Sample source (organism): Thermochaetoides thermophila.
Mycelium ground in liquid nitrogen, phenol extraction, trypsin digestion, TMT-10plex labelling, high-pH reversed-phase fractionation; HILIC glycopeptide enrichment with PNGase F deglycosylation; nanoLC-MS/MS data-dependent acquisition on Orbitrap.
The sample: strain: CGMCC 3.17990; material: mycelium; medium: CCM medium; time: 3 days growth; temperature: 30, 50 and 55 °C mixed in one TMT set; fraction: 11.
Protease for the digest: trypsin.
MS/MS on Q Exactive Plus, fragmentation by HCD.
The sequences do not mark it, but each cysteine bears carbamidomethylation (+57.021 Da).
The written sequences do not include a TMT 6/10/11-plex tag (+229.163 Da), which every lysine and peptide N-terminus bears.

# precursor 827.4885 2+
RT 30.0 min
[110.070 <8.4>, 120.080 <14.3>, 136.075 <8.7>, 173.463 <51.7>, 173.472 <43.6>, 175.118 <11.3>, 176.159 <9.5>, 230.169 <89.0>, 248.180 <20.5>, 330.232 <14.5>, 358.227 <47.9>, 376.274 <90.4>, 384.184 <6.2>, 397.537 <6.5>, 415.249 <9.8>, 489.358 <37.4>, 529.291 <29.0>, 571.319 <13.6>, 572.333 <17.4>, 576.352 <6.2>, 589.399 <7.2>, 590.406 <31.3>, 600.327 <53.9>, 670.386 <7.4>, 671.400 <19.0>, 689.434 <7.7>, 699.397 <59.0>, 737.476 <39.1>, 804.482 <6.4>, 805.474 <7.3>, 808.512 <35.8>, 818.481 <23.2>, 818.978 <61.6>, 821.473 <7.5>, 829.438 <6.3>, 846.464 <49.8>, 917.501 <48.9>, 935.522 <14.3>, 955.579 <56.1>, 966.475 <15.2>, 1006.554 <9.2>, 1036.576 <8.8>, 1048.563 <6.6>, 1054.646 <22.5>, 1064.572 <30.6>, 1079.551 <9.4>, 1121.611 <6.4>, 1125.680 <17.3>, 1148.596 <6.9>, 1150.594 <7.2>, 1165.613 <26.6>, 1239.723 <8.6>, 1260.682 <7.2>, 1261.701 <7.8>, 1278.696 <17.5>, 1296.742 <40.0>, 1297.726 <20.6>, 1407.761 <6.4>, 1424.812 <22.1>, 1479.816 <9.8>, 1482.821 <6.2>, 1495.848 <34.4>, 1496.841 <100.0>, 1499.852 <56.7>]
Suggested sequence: QGNAVFAFTLK
Conf.: confident, 99%
Chemical formula: C72[13C]8H126N16[15N]2O19; Theoretical neutral mass: 1652.9656 Da; Error: -1.9 ppm; Backbone bonds with an ion: 10 of 10; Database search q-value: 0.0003; Source protein: Putative lipid transfer protein (CTHT_0052550, G0SDP8); Position in protein: 34-44; Measured neutral mass: 1652.962 Da; Order taken from the database: none
Assignments:
120.080: imm(F)
230.169: cleaved tag
330.232: a1
358.227: b1
376.274: y1
415.249: b2
489.358: y2
529.291: b3
572.333: a4
590.406: y3
600.327: b4
671.400: a5
699.397: b5
737.476: y4
808.512: y5
818.481: prec-18^2+
818.978: prec-17^2+
829.438: b6-17
846.464: b6
917.501: b7
955.579: y6
1036.576: a8
1054.646: y7
1064.572: b8
1125.680: y8
1148.596: b9-17
1165.613: b9
1239.723: y9
1260.682: b10-18
1278.696: b10
1296.742: y10